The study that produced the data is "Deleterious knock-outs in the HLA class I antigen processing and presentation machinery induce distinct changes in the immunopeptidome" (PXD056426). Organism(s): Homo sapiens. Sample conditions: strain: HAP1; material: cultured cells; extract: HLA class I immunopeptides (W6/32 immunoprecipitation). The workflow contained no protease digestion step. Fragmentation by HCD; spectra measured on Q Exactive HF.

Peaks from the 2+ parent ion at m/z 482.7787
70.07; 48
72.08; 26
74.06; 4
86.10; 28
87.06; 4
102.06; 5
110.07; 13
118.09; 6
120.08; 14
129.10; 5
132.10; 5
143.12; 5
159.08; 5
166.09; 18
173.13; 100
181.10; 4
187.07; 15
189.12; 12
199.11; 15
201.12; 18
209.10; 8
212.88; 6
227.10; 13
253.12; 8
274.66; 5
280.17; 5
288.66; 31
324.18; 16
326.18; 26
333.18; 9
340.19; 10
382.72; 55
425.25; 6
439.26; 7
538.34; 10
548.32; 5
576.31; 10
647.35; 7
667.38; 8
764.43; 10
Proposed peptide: SLPELVHAV, near certain, 99%
Chemical formula: C44H73N11O13 | Calculated monoisotopic mass: 963.5389 Da | Intensity explained: 74% | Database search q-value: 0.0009
Explained peaks:
immonium P: 70.07
immonium V: 72.08
immonium L/I: 86.10
immonium E: 102.06
immonium H: 110.07
y1: 118.09
a2: 173.13
y2: 189.12
PE-CO internal: 199.11
b2: 201.12
HA internal: 209.10
PE internal: 227.10
b3-H2O: 280.17
y3: 326.18
LPE internal: 340.19
y7(2+): 382.72
y4: 425.25
PELV internal: 439.26
y5: 538.34
PELVH internal: 576.31
PELVHA internal: 647.35
y6: 667.38
y7: 764.43